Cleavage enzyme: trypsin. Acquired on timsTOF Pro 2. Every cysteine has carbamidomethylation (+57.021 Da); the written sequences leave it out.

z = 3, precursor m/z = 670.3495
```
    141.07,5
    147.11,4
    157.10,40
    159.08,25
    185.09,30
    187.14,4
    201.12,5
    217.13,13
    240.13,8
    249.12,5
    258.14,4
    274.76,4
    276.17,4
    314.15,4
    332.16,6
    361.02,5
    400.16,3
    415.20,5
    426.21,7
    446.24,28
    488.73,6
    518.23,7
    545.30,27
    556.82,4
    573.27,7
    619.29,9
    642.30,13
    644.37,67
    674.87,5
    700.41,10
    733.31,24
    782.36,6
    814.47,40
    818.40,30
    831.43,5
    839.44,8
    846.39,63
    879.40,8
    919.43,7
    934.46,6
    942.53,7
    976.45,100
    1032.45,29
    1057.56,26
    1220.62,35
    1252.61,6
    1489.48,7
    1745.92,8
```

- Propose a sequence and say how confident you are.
  SPFTVEKYDQGIVVNGQK
Estimated probability: 99%

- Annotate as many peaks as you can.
  147.11 → y1
446.24 → y4
545.30 → y5
644.37 → y6
814.47 → y8
942.53 → y9
1057.56 → y10
1220.62 → y11
674.87 → y12^2
185.09 → b2
332.16 → b3
839.44 → b15^2
258.14 → y2-NH3
314.15 → b3-H2O
415.20 → b4-H2O
934.46 → b8-H2O
157.10 → a2
201.12 → TV internal
249.12 → FT internal